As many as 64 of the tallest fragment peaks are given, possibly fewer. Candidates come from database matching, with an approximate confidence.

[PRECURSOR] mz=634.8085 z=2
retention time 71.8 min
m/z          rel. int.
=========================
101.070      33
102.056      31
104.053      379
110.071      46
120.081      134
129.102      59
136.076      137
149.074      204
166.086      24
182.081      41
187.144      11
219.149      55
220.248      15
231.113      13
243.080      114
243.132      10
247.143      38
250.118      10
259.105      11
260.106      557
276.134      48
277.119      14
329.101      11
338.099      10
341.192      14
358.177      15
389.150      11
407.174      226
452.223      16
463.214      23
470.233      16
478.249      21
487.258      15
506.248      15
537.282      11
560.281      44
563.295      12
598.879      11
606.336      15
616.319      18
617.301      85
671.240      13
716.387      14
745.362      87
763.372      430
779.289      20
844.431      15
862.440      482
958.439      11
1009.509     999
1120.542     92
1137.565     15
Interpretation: MQFVEPSRQF
Reliability: 99%
Mods: none
Formula: C57H85N15O16S
Intensity explained: 84%
Organism: Homo sapiens
Measured neutral mass: 1267.602 Da
Residues the ladder does not order: E5-P6, S7-Q9
Peak assignments: 166.086 y1, 537.282 y4, 763.372 y6, 862.440 y7, 1009.509 y8, 1137.565 y9, 260.106 b2, 407.174 b3, 506.248 b4, 276.134 y2-H2O, 277.119 y2-NH3, 616.319 y5-H2O, 617.301 y5-NH3, 745.362 y6-H2O, 844.431 y7-H2O, 1120.542 y9-NH3, 560.281 y9-H2O^2, 243.080 b2-NH3, 958.439 b8-NH3, 478.249 a4, 219.149 internal FV-CO, 247.143 internal FV, 341.192 internal PSR, 470.233 internal EPSR, 101.070 Q immonium, 102.056 E immonium, 104.053 M immonium, 120.081 F immonium

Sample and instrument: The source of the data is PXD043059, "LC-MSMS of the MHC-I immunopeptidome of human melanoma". Origin (species): Homo sapiens. Conditions of this sample: extract: MHC class I immunoprecipitated peptides. No protease step here; the peptides were measured undigested. Spectrometer: orbitrap.